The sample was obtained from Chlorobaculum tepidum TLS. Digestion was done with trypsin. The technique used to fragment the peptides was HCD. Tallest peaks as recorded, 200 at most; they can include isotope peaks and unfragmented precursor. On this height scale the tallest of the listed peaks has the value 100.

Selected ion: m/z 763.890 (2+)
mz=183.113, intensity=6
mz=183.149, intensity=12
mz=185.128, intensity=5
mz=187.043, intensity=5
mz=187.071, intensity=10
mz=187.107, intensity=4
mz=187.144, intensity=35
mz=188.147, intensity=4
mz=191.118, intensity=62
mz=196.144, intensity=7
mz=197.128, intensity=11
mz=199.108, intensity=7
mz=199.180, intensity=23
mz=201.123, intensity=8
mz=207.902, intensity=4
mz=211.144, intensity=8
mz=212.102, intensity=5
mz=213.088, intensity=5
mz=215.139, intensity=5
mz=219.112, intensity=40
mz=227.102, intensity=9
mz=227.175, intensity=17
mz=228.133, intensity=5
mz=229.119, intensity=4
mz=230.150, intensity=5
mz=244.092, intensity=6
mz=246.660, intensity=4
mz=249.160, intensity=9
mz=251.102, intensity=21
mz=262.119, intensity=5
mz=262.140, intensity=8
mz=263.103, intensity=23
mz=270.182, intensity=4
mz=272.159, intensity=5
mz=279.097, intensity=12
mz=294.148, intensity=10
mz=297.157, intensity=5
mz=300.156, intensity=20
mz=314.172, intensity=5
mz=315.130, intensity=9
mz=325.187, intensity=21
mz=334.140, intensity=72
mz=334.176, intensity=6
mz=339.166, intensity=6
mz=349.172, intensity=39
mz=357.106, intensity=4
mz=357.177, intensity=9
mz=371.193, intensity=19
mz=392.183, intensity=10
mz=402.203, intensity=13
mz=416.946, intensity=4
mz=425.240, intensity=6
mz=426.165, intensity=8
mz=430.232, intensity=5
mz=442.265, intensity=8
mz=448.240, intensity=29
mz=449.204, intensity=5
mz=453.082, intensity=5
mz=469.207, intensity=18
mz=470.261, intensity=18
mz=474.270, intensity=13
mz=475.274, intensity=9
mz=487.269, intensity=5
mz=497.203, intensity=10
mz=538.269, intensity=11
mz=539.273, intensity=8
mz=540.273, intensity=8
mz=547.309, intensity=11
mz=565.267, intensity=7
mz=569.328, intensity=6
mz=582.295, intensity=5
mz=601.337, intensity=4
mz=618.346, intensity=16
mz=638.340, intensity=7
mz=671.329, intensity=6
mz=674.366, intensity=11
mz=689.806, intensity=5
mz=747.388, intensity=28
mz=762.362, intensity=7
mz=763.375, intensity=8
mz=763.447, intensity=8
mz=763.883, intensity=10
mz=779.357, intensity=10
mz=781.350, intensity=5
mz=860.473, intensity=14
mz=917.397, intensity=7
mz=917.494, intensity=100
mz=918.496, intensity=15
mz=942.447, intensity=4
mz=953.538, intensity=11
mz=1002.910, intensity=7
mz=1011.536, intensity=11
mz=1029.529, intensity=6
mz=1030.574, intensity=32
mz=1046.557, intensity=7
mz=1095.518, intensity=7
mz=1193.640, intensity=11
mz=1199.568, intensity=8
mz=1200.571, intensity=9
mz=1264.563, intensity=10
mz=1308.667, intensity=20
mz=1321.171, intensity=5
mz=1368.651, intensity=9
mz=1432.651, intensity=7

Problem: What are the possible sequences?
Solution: AFDYLGIEAVVSDK
Match probability: 0.99

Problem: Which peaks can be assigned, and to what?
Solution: 187.11 = internal VS, 191.12 = a2, 219.11 = b2, 251.10 = internal DY-28, 262.14 = y2, 263.10 = internal FD, 270.18 = internal AVV, 279.10 = internal DY, 300.16 = internal GIE, 314.17 = internal IEA, 334.14 = b3, 334.18 = internal YLG, 349.17 = y3, 371.19 = internal GIEA, 392.18 = internal DYL, 426.17 = internal FDY, 430.23 = y4-18, 448.24 = y4, 449.20 = internal DYLG, 469.21 = a4, 497.20 = b4, 547.31 = y5, 618.35 = y6, 747.39 = y7, 860.47 = y8, 917.49 = y9, 918.50 = y9 isotope, 1030.57 = y10, 1193.64 = y11, 1308.67 = y12

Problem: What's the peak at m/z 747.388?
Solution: The signal at m/z 747.388 corresponds to y7, namely the last 7 residues (EAVVSDK), charge 1+.

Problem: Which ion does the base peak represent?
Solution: Identity of m/z 917.494: y9 - the last 9 residues (GIEAVVSDK), charge 1+.